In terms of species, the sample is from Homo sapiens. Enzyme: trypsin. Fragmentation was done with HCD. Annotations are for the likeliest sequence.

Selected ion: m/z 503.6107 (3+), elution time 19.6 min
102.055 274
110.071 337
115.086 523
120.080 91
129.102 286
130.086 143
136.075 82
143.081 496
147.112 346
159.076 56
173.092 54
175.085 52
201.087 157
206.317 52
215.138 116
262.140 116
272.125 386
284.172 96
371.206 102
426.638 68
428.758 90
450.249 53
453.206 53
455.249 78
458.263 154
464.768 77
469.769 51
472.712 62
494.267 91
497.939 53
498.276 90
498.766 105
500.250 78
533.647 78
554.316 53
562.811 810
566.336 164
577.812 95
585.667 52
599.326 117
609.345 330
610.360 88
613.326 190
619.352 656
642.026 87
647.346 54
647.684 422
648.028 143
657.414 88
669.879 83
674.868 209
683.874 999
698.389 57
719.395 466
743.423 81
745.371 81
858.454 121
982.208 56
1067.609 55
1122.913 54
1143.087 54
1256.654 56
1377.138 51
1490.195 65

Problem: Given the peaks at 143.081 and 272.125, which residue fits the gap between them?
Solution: Measured gap 129.044 versus residue mass 129.043: a match to glutamate (E).

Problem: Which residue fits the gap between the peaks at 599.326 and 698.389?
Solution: Between the peaks lies a gap of 99.063, matching valine (V), for which the residue mass is 99.068.

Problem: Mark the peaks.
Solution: 147.112 = y1 +K, 284.172 = y2 +H, 371.206 = y3 +S, 500.250 = y4 +E, 599.326 = y5 +V, 698.389 = y6 +V, 1067.609 = y10, 562.811 = y11(2+) +G, 619.352 = y12(2+) +L, 683.874 = y13(2+) +E, 719.395 = y14(2+) +A, 143.081 = b2 +AA, 272.125 = b3 +E, 613.326 = b13(2+), 129.102 = y1-H2O, 130.086 = y1-NH3, 610.360 = y12-H2O(2+), 674.868 = y13-H2O(2+), 115.086 = a2, 497.939 = p-NH3(3+), 173.092 = int. AE-CO, 201.087 = int. AE, 453.206 = int. VESH, 102.055 = imm E, 110.071 = imm H, 498.276 = p-NH3(3+) M+1

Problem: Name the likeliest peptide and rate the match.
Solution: AAELGARAAVVESHK
Confidence: 0.99